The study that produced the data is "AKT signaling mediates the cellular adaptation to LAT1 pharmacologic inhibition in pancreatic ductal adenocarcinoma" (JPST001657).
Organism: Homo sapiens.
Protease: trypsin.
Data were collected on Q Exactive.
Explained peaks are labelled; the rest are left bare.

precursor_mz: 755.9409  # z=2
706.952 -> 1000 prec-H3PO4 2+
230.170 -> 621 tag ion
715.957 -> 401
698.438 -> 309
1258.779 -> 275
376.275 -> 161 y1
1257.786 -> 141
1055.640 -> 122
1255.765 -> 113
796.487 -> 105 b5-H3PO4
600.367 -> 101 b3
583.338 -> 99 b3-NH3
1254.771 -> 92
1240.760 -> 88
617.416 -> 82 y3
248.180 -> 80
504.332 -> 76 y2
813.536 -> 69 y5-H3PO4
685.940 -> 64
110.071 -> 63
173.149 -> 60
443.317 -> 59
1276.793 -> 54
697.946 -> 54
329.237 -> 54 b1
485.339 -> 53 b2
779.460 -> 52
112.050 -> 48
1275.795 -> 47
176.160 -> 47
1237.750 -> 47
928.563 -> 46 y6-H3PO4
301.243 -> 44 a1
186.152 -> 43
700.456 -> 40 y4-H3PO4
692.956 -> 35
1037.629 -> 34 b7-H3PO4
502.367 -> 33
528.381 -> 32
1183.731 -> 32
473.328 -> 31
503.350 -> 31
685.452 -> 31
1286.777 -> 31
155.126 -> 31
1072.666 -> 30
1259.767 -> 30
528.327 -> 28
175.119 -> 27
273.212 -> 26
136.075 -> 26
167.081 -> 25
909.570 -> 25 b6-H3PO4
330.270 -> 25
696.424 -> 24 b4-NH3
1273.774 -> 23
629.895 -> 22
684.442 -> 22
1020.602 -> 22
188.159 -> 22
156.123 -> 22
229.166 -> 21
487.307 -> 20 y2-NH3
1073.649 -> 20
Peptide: [TMT6plex]-VRDLT[Phospho]IQK[TMT6plex]
Match probability: 0.99
Mods: a TMT 6/10/11-plex tag on the N-terminus, phosphorylation on T5 and a TMT 6/10/11-plex tag on K8
Calculated mass: 1509.8686 Da
Precursor error: -0.9 ppm
Explained intensity: 47%
Bond coverage: 6 of 7
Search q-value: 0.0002
Organism: Homo sapiens
Observed mass: 1509.867 Da